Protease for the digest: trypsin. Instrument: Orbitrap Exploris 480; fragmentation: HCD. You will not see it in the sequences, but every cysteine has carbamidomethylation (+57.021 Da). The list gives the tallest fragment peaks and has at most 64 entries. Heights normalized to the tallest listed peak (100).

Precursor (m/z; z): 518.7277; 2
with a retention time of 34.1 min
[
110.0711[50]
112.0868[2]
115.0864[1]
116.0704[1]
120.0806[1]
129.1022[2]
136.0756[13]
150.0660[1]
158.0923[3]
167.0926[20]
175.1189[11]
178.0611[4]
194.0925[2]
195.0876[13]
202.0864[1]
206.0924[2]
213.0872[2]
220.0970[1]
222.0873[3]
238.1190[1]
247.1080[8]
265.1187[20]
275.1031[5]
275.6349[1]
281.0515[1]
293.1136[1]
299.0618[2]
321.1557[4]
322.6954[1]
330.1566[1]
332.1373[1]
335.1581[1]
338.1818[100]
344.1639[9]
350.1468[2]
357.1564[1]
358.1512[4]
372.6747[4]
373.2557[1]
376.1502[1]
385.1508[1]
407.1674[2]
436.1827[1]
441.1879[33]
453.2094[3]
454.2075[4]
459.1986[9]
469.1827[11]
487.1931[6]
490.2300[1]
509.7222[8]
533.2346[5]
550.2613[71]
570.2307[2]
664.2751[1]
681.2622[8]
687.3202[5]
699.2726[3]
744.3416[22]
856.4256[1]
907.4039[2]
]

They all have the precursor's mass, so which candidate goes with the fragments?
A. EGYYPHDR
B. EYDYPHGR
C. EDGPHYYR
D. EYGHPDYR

D. Matching b and y ions: 5 for A, 6 for B, 6 for C and 14 for D.

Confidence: 99%
Peak assignments: 338.1818 -> y2; 550.2613 -> y4; 110.0711 -> H immonium; 744.3416 -> y6; 265.1187 -> a2; 167.0926 -> internal GH-CO; 136.0756 -> Y immonium; 195.0876 -> internal GH; 175.1189 -> y1; 469.1827 -> b4-H2O; 344.1639 -> y5^2; 459.1986 -> a4; 509.7222 -> p-H2O^2; 681.2622 -> b6-H2O; 487.1931 -> b4; 533.2346 -> y4-NH3; 687.3202 -> y5; 275.1031 -> b2-H2O; 321.1557 -> y2-NH3; 372.6747 -> y6^2; 454.2075 -> y7^2; 358.1512 -> internal YGH; 699.2726 -> b6; 453.2094 -> y3; 158.0923 -> y1-NH3; 213.0872 -> internal PD; 907.4039 -> y7; 407.1674 -> internal GHPD; 350.1468 -> internal HPD; 112.0868 -> R-NH3 immonium; 335.1581 -> y5-H2O^2; 376.1502 -> internal PDY; 436.1827 -> y3-NH3; 275.6349 -> y4^2; 293.1136 -> b2